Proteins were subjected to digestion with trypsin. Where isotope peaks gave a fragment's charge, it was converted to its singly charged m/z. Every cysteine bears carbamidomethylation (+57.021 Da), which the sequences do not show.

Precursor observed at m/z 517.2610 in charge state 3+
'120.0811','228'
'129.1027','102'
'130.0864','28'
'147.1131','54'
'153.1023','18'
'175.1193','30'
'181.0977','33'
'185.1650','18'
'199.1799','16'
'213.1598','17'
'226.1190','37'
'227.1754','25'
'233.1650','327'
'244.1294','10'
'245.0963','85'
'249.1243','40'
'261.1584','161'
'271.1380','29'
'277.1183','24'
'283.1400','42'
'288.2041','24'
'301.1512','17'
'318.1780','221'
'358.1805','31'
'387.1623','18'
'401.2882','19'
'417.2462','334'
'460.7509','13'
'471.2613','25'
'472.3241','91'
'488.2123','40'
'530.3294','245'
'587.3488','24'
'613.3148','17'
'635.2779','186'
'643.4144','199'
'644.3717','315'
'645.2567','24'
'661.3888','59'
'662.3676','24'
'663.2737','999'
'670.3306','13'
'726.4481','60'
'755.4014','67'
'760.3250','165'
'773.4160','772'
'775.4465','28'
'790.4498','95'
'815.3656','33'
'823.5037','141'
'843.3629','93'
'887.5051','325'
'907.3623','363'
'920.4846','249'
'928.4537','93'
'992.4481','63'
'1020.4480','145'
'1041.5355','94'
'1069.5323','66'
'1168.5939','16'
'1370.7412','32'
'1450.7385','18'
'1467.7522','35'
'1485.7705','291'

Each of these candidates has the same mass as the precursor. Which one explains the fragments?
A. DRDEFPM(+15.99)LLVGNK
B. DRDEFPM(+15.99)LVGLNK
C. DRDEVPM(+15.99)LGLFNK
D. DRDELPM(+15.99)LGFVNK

A = DRDEFPM(+15.99)LLVGNK. Matched b and y ions per candidate: 13 for A, 11 for B, 3 for C and 3 for D.

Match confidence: firm
Assignments:
Imm-F	120.0811
y1-H2O	129.1027
y1-NH3	130.0864
y1	147.1131
int LV-CO	185.1650
int LL-CO	199.1799
int LV	213.1598
int LL	227.1754
y2-NH3	244.1294
int PM(+15.99)	245.0963
int EF-CO	249.1243
y2	261.1584
int VGN	271.1380
int EF	277.1183
y3-NH3	301.1512
y3	318.1780
int PM(+15.99)L	358.1805
b3	387.1623
y4	417.2462
int PM(+15.99)LL	471.2613
y5	530.3294
a5	635.2779
y6	643.4144
b5	663.2737
y7-CH4SO	726.4481
b6	760.3250
y7-NH3	773.4160
y7	790.4498
y8-CH4SO	823.5037
b7-CH4SO	843.3629
y8	887.5051
b7	907.3623
a8	992.4481
b8	1020.4480
b9-CH4SO	1069.5323
b10-CH4SO	1168.5939
y12-CH4SO	1370.7412